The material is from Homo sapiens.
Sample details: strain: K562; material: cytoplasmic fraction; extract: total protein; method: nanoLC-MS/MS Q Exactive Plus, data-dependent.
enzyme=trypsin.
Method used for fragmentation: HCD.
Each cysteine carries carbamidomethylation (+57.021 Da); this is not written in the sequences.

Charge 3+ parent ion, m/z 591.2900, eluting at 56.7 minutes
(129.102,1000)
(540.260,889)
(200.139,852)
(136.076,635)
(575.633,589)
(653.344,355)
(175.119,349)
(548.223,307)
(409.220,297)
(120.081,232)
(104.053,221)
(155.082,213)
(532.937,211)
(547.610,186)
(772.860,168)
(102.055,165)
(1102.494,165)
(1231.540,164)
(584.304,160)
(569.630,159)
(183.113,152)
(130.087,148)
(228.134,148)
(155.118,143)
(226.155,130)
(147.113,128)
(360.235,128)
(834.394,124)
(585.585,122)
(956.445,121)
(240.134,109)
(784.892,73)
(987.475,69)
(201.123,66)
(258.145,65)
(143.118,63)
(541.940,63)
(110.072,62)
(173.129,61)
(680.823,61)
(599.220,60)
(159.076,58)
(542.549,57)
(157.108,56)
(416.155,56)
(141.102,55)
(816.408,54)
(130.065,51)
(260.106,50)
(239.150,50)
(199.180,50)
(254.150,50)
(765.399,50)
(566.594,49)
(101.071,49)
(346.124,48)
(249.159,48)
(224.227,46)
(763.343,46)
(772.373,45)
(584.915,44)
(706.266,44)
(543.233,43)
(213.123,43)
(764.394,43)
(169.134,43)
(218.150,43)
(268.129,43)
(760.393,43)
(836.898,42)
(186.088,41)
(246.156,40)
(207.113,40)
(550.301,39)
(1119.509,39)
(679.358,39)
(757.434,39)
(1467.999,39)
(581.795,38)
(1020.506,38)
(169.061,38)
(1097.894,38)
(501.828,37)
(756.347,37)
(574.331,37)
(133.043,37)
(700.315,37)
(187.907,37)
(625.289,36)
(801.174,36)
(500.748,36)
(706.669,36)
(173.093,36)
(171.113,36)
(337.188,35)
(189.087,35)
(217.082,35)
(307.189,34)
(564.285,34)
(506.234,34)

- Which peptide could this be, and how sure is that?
  1) NLGQKEN(deam)GNYIMYAR, 90%

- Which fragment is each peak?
  y4 (540.26); a2 (200.14); Y immonium (136.08); y5 (653.34); y1 (175.12); y3 (409.22); M immonium (104.05); y13++ (772.86); E immonium (102.06); y9 (1102.49); y10 (1231.54); b2 (228.13); b9 (956.45); y8 (987.48); y1-H2O (157.11); y6 (816.41); Q immonium (101.07); b3-NH3 (268.13); y2 (246.16); b10 (1119.51)

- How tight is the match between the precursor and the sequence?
  Error in ppm: +6.9 (calculated m/z 591.2859).

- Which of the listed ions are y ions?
  y1, y2, y3, y4, y5, y6, y8, y9, y10 and y13.